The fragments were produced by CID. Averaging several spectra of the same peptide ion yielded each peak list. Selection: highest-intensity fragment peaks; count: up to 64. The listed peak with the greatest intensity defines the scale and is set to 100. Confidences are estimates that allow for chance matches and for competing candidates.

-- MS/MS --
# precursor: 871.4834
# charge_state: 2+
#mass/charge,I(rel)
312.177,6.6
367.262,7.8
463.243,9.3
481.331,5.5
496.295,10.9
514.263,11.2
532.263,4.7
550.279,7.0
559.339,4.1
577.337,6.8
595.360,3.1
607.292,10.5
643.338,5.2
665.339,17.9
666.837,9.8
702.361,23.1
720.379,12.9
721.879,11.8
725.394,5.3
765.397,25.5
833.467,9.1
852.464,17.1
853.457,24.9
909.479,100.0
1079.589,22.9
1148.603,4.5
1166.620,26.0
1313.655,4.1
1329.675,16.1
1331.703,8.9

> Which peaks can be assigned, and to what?
909.48 → y9
1166.62 → y12
765.40 → y15++
702.36 → b7-H2O
1079.59 → y11
665.34 → y13++
852.46 → y8
1329.68 → y13
720.38 → b7
721.88 → y14++
496.30 → y4
833.47 → b8
312.18 → y2
1148.60 → y12-H2O
595.36 → y5

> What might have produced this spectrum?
{"VLSIYSGIGGAEVALHR": "99%"}

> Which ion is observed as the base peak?
At m/z 909.479 the ion is y9, which denotes the last 9 residues (GGAEVALHR), charge 1+.